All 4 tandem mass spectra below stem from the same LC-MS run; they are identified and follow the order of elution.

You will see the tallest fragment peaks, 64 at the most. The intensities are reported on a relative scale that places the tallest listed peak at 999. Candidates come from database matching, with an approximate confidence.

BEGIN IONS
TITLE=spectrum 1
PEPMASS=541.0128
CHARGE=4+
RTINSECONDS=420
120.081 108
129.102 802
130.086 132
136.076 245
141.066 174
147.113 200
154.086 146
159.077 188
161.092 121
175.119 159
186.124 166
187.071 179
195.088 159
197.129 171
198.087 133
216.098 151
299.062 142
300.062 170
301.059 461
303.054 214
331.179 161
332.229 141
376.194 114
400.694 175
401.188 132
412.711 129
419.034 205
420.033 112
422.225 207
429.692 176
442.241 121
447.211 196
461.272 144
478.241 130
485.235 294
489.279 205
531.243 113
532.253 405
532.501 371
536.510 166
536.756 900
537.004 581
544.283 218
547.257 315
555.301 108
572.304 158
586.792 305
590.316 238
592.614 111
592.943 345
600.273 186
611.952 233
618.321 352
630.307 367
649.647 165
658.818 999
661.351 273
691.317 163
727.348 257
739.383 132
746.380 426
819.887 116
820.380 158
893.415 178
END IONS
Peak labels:
  175.119 y1
  130.086 y3(3+)
  422.225 y8(2+)
  586.792 y12(2+)
  630.307 y13(2+)
  658.818 y14(2+)
  727.348 y15(2+)
  485.235 y15(3+)
  819.887 y17(2+)
  592.614 y18(3+)
  216.098 b2
  555.301 y5-NH3
  739.383 y7-NH3
  198.087 b2-H2O
  691.317 b7-NH3
  536.510 precursor-H2O(4+)
  536.756 precursor-NH3(4+)
  537.004 precursor-NH3(4+) 13C
Possible identities:
1. QSLGHGQHGSGSGQSPSPSRGR [fairly high, 90%]
Theoretical neutral mass: 2160.0169 Da
Protein's organism: Homo sapiens

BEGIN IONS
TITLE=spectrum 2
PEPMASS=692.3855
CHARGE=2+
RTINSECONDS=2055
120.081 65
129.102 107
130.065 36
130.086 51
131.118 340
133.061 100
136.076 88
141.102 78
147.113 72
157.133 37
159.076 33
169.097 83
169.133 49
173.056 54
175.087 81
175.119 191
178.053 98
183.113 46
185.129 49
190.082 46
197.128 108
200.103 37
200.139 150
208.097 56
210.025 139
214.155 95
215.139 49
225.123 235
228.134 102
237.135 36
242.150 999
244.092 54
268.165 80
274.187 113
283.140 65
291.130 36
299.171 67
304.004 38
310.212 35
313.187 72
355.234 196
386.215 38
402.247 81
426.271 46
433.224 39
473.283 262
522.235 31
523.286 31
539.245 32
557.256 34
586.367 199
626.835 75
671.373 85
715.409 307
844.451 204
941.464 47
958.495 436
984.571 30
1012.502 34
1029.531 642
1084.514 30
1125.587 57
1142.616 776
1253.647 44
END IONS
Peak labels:
  175.119 y1
  274.187 y2
  402.247 y3
  473.283 y4
  586.367 y5
  715.409 y6
  844.451 y7
  958.495 y8
  1029.531 y9
  1142.616 y10
  242.150 b2
  355.234 b3
  426.271 b4
  941.464 y8-NH3
  1012.502 y9-NH3
  1125.587 y10-NH3
  1253.647 y11-NH3
  626.835 y11-H2O(2+)
  225.123 b2-NH3
  523.286 b5-NH3
  214.155 a2
  157.133 internal LA-CO
  185.129 internal LA
  200.103 internal AQ
  200.139 internal QV-CO
  228.134 internal QV
  244.092 internal NE
  299.171 internal LAN
  313.187 internal QLA
Possible identities:
1. LQLANEEIAQVR [high, 99%]
Theoretical neutral mass: 1382.7518 Da
Protein's organism: Homo sapiens

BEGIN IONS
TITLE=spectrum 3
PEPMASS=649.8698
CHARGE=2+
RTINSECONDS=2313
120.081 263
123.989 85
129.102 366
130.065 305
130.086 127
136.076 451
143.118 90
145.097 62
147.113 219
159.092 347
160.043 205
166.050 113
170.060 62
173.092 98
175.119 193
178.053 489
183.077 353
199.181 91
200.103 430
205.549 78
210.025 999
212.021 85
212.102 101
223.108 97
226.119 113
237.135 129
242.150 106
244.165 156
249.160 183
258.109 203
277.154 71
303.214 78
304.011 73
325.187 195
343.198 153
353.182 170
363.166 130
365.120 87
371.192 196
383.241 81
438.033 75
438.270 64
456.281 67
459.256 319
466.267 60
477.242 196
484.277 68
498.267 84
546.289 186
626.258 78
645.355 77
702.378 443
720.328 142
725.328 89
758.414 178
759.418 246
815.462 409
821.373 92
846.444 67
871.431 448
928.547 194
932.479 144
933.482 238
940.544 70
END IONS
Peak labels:
  147.113 y1
  459.256 y5
  546.289 y6
  645.355 y7
  702.378 y8
  815.462 y9
  928.547 y10
  258.109 b3
  371.192 b4
  484.277 b5
  129.102 y1-H2O
  130.086 y1-NH3
  183.077 b2-H2O
  353.182 b4-H2O
  466.267 b5-H2O
  173.092 a2
  343.198 a4
  456.281 a5
  242.150 internal AGL
Possible identities:
1. EAGLILGVSPSAGK [high, 99%]
Theoretical neutral mass: 1297.7242 Da
Protein's organism: Homo sapiens

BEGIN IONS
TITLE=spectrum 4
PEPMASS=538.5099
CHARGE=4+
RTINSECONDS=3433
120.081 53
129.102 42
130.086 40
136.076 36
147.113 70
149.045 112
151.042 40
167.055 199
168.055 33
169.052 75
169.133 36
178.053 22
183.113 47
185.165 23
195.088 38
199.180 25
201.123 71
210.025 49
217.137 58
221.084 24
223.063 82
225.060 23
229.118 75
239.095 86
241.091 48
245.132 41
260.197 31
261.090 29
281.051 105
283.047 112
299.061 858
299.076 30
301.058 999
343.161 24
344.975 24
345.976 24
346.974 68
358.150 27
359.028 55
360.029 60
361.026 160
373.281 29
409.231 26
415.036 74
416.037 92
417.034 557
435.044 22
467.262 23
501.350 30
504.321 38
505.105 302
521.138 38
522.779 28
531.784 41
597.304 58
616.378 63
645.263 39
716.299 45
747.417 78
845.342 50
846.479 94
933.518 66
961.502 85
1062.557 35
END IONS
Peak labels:
  147.113 y1
  501.350 y4
  616.378 y5
  747.417 y6
  846.479 y7
  933.518 y8
  467.262 y8(2+)
  1062.557 y9
  531.784 y9(2+)
  597.304 y10(2+)
  195.088 b2
  358.150 b3
  645.263 b6
  716.299 b7
  845.342 b8
  129.102 y1-H2O
  130.086 y1-NH3
  522.779 y9-H2O(2+)
  136.076 imm Y
Possible identities:
1. GHYTEGAELMESVMDVVRK [fairly high, 90%]
Theoretical neutral mass: 2150.0136 Da
Protein's organism: Homo sapiens

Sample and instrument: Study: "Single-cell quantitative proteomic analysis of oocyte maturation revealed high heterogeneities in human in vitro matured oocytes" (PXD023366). Sample species: Homo sapiens. Single-cell label-free proteomics compared human oocytes at the germinal vesicle (immature) stage with metaphase II oocytes matured in vitro or in vivo, to describe protein changes during maturation and heterogeneity of in vitro matured oocytes. Several oocytes were often taken from the same donor. Experimental condition: material: oocyte (single cell); time: metaphase II; treatment: in vivo maturation. Digestion was done with trypsin. The instrument in this experiment was Q Exactive HF; ions were fragmented by HCD.